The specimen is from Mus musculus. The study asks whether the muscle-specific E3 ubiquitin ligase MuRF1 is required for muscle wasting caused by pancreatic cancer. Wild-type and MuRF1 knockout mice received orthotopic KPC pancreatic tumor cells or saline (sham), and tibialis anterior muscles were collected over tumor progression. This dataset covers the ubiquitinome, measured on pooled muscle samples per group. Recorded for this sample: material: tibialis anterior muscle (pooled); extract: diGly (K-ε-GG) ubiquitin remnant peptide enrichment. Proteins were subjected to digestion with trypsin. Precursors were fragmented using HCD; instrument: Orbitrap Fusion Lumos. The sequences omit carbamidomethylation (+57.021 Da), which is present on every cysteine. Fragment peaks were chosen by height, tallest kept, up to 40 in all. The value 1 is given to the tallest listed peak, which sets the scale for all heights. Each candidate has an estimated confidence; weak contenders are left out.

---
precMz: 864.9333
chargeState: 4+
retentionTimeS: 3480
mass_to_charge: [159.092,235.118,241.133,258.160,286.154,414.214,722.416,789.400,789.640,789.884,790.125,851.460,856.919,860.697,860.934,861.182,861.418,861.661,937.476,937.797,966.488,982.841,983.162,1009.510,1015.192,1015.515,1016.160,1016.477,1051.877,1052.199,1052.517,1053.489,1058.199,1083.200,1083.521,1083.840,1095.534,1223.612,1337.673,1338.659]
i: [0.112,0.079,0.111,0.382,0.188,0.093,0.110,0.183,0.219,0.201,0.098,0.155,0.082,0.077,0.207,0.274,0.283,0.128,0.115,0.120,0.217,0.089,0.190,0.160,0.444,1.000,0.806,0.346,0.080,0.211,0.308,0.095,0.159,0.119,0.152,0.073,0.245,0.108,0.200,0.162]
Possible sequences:
- WVQPHWSGDRATLTFSHLNKEDEGLYTIR	90%
Modified residues: none | Chemical formula: C156H230N44O46 | Precursor error: +0.9 ppm | Matched intensity: 30% | Bonds covered: 9 of 28 | From protein: Myomesin-1 (Myom1, Q62234) | Protein's organism: Mus musculus | Precursor neutral mass: 3455.704 Da
Fragment matches:
y6	722.416
y7	851.460
y8	966.488
y9	1095.534
y10	1223.612
y11	1337.673
y25(3+)	982.841
y26(3+)	1015.192
b2	286.154
b3	414.214
y17-H2O(2+)	1009.510
a2	258.160
imm W	159.092